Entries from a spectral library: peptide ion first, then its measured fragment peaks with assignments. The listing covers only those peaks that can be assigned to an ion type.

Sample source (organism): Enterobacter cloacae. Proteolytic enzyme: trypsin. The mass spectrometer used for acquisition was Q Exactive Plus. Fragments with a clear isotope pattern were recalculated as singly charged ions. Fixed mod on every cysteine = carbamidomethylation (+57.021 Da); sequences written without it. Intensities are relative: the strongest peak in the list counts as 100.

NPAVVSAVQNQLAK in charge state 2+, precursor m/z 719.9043
<peaks>
(1227.719, 8) = y12
(1156.672, 39) = y11
(1108.573, 4) = b11
(1057.601, 100) = y10
(958.533, 81) = y9
(871.502, 16) = y8
(800.462, 24) = y7
(701.402, 13) = y6
(684.371, 4) = y6-NH3
(573.338, 16) = y5
(481.277, 7) = b5
(464.249, 8) = b5-NH3
(382.209, 49) = b4
(365.182, 21) = b4-NH3
(354.214, 6) = a4
(283.141, 76) = b3
(268.167, 11) = int. PAV
(266.113, 27) = b3-NH3
(265.131, 14) = b3-H2O
(255.146, 6) = a3
(243.109, 4) = int. QN
(228.134, 4) = int. VQ
(218.150, 5) = y2
(212.103, 80) = b2
(195.076, 10) = b2-NH3
(184.109, 7) = a2
(171.113, 7) = int. AV
(169.098, 16) = int. PA
(147.113, 9) = y1
(143.118, 6) = int. AV-CO
(141.102, 6) = int. PA-CO
(130.086, 5) = y1-NH3
(129.103, 17) = y1-H2O
(101.072, 5) = Q immonium
</peaks>
Estimated confidence: firm

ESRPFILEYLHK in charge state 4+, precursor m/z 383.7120
<peaks>
(802.445, 28) = y6
(730.390, 2) = b6
(712.375, 10) = b6-H2O
(689.364, 36) = y5
(671.352, 29) = y5-H2O
(617.311, 3) = b5
(599.294, 82) = b5-H2O
(560.322, 27) = y4
(543.256, 4) = int. EYLH
(488.262, 5) = int. SRPF
(452.224, 11) = b4-H2O
(414.215, 11) = int. YLH
(397.256, 14) = y3
(373.184, 2) = b3
(355.173, 100) = b3-H2O
(284.172, 37) = y2
(266.163, 18) = y2-H2O
(251.151, 8) = int. LH
(243.134, 15) = int. LE
(227.176, 3) = int. IL
(215.139, 19) = int. LE-CO
(199.181, 11) = int. IL-CO
(147.113, 9) = y1
(136.076, 25) = Y immonium
(130.086, 8) = y1-NH3
(129.102, 11) = y1-H2O
(120.081, 41) = F immonium
(112.087, 4) = R-NH3 immonium
(110.072, 35) = H immonium
</peaks>
Estimated confidence: firm

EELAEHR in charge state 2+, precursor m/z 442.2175
<peaks>
(754.384, 4) = y6
(736.378, 10) = y6-H2O
(625.344, 48) = y5
(512.259, 85) = y4
(495.231, 3) = y4-NH3
(494.250, 3) = y4-H2O
(354.167, 16) = b3-H2O
(312.176, 68) = y2
(295.152, 3) = y2-NH3
(259.093, 20) = b2
(243.135, 3) = int. EL
(241.082, 16) = b2-H2O
(231.098, 22) = a2
(215.139, 10) = int. EL-CO
(201.088, 5) = int. AE
(185.129, 7) = int. LA
(175.119, 33) = y1
(158.093, 3) = y1-NH3
(157.134, 15) = int. LA-CO
(112.087, 5) = R-NH3 immonium
(110.072, 23) = H immonium
(102.056, 17) = a1
(86.097, 100) = L/I immonium
(84.045, 14) = E-H2O immonium
</peaks>
Estimated confidence: firm

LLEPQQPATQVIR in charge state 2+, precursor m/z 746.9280
<peaks>
(1266.686, 4) = y11
(1137.640, 96) = y10
(1120.613, 14) = y10-NH3
(1040.582, 5) = y9
(1023.563, 1) = y9-NH3
(912.527, 29) = y8
(895.506, 4) = y8-NH3
(894.518, 3) = y8-H2O
(784.469, 100) = y7
(709.392, 2) = b6
(687.417, 4) = y6
(616.381, 3) = y5
(515.333, 3) = y4
(387.275, 2) = y3
(356.220, 3) = b3
(354.178, 29) = int. PQQ
(288.205, 3) = y2
(257.125, 4) = int. QQ
(227.176, 19) = b2
(226.119, 24) = int. PQ
(199.181, 23) = a2
(198.124, 3) = int. PQ-CO
(175.119, 11) = y1
(158.094, 1) = y1-NH3
</peaks>
Estimated confidence: firm